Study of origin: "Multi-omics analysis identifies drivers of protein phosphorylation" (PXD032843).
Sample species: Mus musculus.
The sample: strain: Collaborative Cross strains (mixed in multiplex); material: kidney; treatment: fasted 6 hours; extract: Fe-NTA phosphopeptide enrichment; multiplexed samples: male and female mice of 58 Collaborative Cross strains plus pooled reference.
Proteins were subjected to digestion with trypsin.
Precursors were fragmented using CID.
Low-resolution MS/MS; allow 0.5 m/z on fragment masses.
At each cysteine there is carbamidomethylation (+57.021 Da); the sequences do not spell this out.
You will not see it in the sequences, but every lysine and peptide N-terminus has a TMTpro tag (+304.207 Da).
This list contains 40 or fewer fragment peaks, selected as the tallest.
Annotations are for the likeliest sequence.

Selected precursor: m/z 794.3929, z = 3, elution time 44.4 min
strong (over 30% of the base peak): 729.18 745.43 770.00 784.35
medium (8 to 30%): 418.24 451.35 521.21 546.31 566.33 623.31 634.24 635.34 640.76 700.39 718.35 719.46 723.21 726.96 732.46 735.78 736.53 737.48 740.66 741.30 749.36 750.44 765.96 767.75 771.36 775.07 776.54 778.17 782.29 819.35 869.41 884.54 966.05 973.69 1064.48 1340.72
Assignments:
451.35 → y1
566.33 → y2
521.21 → y6++
749.36 → y10++
418.24 → b1
546.31 → b2
771.36 → b4
884.54 → b5
1340.72 → b9
966.05 → b14++
635.34 → y3-H3PO4
634.24 → y8-H2O++
700.39 → y10-H3PO4++
869.41 → y13-H3PO4++
Leading candidate: IQPQLPDEDGNHS(ph)DK 99%
Modified residues: phosphorylation on S13 | Monoisotopic mass: 2380.1557 Da | Bonds covered: 7 of 14 | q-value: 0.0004 | Measured neutral mass: 2380.157 Da | Order not shown by the fragments: P3-Q4, P6-D9, G10-S13